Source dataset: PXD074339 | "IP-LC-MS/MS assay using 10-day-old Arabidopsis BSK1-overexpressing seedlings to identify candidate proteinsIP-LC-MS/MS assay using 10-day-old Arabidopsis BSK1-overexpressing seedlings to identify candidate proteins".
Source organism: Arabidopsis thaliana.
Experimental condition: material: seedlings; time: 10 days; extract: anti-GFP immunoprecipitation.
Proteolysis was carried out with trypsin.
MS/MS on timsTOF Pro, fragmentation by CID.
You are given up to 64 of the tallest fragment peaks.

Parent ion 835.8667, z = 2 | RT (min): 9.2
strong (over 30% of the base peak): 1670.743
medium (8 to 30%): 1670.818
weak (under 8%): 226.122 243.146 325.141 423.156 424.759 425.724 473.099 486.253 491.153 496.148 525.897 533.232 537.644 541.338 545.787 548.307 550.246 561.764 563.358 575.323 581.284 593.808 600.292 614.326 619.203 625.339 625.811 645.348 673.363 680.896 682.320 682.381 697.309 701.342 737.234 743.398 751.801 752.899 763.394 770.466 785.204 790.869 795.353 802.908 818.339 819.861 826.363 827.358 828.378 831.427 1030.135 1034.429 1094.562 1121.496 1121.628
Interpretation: FC(cam)NKPYC(cam)TNHSSR - 90%
Mods: carbamidomethylation on C2 and carbamidomethylation on C7
Chemical formula: C69H103N23O22S2
Precursor mass error: +5.9 ppm
Share of listed intensity explained: 53%
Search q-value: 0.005
Precursor neutral mass: 1669.719 Da
Order taken from the database: F1-C2, N3-K4, P5-C7, N9-R13
Interpreted peaks:
y5: 600.29
y6: 701.34
y9: 1121.50
y11 2+: 682.32
b4: 550.25
parent-NH3 2+: 827.36
parent: 1670.74